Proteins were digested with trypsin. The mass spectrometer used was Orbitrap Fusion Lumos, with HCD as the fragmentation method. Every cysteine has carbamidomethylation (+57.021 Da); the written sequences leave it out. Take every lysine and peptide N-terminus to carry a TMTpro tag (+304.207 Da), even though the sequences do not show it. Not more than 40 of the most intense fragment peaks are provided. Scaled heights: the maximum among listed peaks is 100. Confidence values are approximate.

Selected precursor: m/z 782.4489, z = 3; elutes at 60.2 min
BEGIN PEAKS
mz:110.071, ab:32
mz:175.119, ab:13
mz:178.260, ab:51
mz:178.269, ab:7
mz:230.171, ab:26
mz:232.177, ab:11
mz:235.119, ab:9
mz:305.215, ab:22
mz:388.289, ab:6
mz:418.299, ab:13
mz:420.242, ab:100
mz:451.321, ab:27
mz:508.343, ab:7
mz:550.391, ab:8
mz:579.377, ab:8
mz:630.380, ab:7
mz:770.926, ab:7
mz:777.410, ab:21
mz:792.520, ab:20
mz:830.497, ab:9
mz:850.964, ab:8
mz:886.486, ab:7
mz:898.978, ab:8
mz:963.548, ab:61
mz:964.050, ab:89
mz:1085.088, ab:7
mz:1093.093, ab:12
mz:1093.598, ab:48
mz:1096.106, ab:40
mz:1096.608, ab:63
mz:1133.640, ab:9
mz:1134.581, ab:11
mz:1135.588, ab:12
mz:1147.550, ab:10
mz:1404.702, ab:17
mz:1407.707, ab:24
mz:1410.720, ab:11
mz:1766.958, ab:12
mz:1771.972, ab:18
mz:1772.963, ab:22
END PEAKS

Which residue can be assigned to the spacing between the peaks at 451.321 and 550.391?
The two peaks differ by 99.070; this matches valine (V), residue mass 99.068.

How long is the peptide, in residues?
Length: 15 residues.

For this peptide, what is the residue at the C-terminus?
That is lysine (K).

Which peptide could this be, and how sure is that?
DPITVPERPEDLEVK, 99%

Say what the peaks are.
305.215 (whole tag); 420.242 (b1); 451.321 (y1); 550.391 (y2); 630.380 (b3); 777.410 (b11++); 792.520 (y4); 830.497 (b5); 963.548 (y14++); 964.050 (y14++ 13C); 1133.640 (y7)

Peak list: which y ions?
y1, y2, y4, y7 and y14.

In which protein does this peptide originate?
Titin (Ttn, A2ASS6), residues 18501 to 18515.